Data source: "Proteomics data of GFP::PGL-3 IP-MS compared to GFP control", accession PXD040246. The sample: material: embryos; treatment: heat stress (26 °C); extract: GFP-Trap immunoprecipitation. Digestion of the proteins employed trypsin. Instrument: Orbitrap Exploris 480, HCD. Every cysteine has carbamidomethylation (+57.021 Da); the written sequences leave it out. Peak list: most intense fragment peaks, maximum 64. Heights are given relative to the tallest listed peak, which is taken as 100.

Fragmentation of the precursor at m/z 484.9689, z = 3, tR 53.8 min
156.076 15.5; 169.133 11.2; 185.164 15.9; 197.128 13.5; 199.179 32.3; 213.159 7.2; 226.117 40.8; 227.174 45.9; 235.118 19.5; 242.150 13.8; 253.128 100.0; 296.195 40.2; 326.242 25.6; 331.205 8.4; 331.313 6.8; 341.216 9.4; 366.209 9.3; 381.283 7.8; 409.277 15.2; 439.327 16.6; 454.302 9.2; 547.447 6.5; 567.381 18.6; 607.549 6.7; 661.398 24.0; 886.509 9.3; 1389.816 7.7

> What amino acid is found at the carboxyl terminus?
Histidine (H).

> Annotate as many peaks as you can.
253.128 (y2), 227.174 (b2), 226.117 (QP internal), 296.195 (PVV internal), 199.179 (a2), 326.242 (b3), 661.398 (y6), 235.118 (y2-H2O), 567.381 (b5), 439.327 (b4), 185.164 (LV-CO internal), 156.076 (y1), 409.277 (PVVI internal), 242.150 (LQ internal), 197.128 (PV internal), 169.133 (PV-CO internal), 341.216 (VLQ internal), 366.209 (y3), 886.509 (y8), 454.302 (LVLQ internal), 331.205 (y6++), 213.159 (LV internal)

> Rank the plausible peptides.
LLVLQPQPVVIPH
Confidence: very strong
Other contenders: none found

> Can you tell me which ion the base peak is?
The signal at m/z 253.128 is annotated y2: the last 2 residues (PH), charge 1+.